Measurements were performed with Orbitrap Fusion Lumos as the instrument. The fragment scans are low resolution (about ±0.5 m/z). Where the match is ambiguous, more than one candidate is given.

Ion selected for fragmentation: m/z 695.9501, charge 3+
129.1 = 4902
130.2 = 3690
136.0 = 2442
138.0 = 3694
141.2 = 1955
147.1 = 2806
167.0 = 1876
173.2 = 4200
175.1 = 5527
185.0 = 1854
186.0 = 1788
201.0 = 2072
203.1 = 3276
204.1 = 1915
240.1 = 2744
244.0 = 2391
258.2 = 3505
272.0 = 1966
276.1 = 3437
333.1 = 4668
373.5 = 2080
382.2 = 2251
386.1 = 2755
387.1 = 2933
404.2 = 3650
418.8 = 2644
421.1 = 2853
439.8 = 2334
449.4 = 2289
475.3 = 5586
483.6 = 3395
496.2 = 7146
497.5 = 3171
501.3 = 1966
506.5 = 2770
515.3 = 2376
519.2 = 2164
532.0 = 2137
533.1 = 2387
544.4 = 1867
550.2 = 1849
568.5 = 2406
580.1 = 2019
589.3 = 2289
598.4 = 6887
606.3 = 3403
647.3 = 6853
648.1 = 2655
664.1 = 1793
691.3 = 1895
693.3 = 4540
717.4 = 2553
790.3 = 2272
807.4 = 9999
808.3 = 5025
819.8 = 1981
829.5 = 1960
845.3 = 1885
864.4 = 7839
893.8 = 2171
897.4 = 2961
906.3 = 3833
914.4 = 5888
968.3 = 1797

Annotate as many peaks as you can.
y1 +K = 147.1; y2 +E = 276.1; y3 +Q = 404.2; y4 +D = 519.2; y5 +S = 606.3; y6 +S = 693.3; y7 +N = 807.4; y8 +V = 906.3; b2 +DS = 203.1; b6 = 717.4; b7 +Q = 845.3; y1-H2O = 129.1; y4-H2O = 501.3; y5-NH3 = 589.3; y7-NH3 = 790.3; b2-H2O = 185.0; b8-H3PO4 = 914.4; b9-H3PO4++ = 506.5; a2 = 175.1; y7 M+1 = 808.3

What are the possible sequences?
* DSEDNRQS(+79.97)PAVNSSDQEK (prob. 0.99)

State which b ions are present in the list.
b2, b6 and b7.

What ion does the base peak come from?
The identity of the m/z 807.4 peak is y7: the last 7 residues (NSSDQEK), charge 1+.

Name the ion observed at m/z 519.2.
The ion observed at m/z 519.2 is y4. It represents the last 4 residues (DQEK), charge 1+.